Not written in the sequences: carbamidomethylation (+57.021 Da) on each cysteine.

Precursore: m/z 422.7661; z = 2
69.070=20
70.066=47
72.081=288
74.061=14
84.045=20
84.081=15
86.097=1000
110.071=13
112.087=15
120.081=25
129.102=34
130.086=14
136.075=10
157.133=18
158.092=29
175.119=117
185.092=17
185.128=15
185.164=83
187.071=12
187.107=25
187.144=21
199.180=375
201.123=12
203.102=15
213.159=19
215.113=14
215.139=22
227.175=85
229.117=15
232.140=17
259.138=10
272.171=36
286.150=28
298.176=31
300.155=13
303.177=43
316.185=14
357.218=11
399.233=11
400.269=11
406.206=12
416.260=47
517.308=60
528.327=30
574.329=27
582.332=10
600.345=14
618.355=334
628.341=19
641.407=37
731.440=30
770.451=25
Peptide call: IITTLAGR [confident, 99%]
Modified residues: none
Calculated monoisotopic mass: 843.5178 Da
Precursor error: -0.2 ppm
Explained intensity: 73%
Bonds covered: 7 of 7
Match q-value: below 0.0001
Protein's organism: Phaeodactylum tricornutum
Peak labels: 74.061 immonium T, 86.097 immonium L/I, 112.087 immonium R-NH3, 157.133 internal LA-CO, 158.092 y1-NH3, 175.119 y1, 185.092 internal TT-H2O, 185.128 internal LA, 187.144 internal IT-CO, 199.180 a2, 203.102 internal TT, 215.113 y2-NH3, 215.139 internal IT, 227.175 b2, 232.140 y2, 286.150 y3-NH3, 298.176 internal ITT-H2O, 303.177 y3, 316.185 internal ITT, 357.218 y7-H2O++, 399.233 y4-NH3, 416.260 y4, 517.308 y5, 600.345 y6-H2O, 618.355 y6, 731.440 y7
Likely co-fragmented peptide: VLADVEIQKPR (3+, m/z 423.25): 213.159 b2, 272.171 y2, 400.269 y3, 528.327 y4, 641.407 y5, 770.451 y6

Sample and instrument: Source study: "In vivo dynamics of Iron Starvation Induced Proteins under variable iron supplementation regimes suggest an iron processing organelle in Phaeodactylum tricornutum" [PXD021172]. Sample from Phaeodactylum tricornutum. Protein digestion was performed with trypsin. Run on Q Exactive Plus.